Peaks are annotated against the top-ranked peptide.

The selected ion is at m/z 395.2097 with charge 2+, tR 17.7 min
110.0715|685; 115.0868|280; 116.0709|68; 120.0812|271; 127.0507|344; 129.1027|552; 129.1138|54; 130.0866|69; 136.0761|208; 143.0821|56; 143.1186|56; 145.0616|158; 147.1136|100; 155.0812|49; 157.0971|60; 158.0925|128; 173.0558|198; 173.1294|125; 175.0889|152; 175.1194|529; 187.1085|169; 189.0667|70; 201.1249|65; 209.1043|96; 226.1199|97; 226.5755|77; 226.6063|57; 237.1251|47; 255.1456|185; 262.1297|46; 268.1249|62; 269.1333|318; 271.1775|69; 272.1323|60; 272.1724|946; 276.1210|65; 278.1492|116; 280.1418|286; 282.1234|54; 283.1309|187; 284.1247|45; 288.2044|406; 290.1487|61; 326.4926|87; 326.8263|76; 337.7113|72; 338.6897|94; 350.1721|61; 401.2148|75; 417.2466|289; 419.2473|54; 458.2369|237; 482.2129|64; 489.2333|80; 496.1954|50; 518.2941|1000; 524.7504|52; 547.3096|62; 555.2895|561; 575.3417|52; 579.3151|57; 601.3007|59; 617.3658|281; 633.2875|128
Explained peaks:
175.1194,y1
288.2044,y2
417.2466,y3
518.2941,y4
617.3658,y5
173.0558,b2
158.0925,y1-NH3
271.1775,y2-NH3
145.0616,a2
129.1138,imm. R
Best match: GDVTEIR, 0.95
Mods: none
Error: +2.5 ppm
Share of listed intensity explained: 28%
Bonds covered: 5 of 6
Measured neutral mass: 788.405 Da

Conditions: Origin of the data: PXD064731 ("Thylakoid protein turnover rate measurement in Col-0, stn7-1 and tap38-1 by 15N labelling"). Sample: Arabidopsis thaliana. Conditions of this sample: strain: Col-0; genotype: wild type; treatment: 15N metabolic labelling. Proteolysis: trypsin. Spectra were acquired by HCD fragmentation; the instrument was Orbitrap Exploris 240.